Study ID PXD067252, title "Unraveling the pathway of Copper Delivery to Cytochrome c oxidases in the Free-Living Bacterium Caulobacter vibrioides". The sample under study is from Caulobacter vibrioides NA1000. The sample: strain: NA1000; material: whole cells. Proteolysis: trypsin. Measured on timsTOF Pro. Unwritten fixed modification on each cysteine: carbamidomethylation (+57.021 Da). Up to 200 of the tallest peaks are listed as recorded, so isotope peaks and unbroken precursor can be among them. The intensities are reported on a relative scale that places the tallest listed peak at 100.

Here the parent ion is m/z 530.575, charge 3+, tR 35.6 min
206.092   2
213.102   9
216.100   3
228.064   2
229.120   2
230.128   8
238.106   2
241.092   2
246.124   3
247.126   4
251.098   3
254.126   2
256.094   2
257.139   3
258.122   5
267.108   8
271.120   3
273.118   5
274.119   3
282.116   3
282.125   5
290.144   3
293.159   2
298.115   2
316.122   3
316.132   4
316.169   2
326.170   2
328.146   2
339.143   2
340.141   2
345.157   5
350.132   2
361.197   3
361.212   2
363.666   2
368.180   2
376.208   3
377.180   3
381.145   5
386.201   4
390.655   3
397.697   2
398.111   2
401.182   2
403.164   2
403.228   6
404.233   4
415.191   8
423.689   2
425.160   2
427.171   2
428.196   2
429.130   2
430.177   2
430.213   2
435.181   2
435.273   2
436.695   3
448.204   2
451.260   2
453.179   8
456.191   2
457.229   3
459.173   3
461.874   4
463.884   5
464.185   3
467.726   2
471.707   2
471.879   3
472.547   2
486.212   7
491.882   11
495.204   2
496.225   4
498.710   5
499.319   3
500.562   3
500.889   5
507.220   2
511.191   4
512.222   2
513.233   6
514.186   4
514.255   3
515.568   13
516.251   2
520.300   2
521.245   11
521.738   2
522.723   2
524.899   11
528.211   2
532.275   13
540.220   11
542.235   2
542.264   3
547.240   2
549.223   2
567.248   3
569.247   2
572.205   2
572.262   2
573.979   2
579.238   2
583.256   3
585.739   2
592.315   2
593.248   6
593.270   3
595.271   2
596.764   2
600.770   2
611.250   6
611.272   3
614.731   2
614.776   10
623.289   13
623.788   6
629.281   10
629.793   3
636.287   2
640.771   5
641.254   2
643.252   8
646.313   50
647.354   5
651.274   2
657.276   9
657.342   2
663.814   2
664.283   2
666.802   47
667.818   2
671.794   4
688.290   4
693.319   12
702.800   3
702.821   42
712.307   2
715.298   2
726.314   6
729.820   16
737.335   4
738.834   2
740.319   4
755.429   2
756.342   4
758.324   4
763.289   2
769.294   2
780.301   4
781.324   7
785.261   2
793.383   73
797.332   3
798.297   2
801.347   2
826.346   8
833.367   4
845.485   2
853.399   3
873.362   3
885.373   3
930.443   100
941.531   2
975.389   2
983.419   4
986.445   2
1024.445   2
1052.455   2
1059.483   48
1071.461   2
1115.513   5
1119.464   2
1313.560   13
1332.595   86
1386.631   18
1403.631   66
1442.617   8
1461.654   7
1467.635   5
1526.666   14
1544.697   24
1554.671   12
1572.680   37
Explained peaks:
m/z 290.144: y2 +DR
m/z 403.228: y3 +L
m/z 532.275: y4 +E
m/z 646.313: y5 +N
m/z 793.383: y6 +F
m/z 930.443: y7 +H
m/z 1059.483: y8 +E
m/z 623.289: y9(2+) +W
m/z 1332.595: y10 +S
m/z 666.802: y10(2+)
m/z 1403.631: y11 +A
m/z 258.122: b2 +WA
m/z 345.157: b3 +S
m/z 797.332: b6 +WEH
m/z 273.118: y2-17
m/z 386.201: y3-17
m/z 514.255: y4-18
m/z 629.281: y5-17
m/z 521.245: y8-18(2+)
m/z 521.738: y8-17(2+)
m/z 614.776: y9-17(2+)
m/z 1386.631: y11-17
m/z 693.319: y11-18(2+)
m/z 513.233: b4-18
m/z 585.739: b9-17(2+)
m/z 230.128: a2
m/z 524.899: prec-17(3+)
m/z 229.120: internal LD
m/z 246.124: internal SW-28
m/z 267.108: internal EH
m/z 274.119: internal SW
m/z 403.164: internal SWE
m/z 540.220: internal SWEH
m/z 623.788: y9(2+)+i
Top hit: WASWEHFNELDR
Match probability: 99%
Modifications: none
Elemental formula: C73H96N20O21
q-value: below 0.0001
From protein: Urocanate hydratase (hutU, B8H2R9)
Protein positions: 110-121
Precursor neutral mass: 1588.703 Da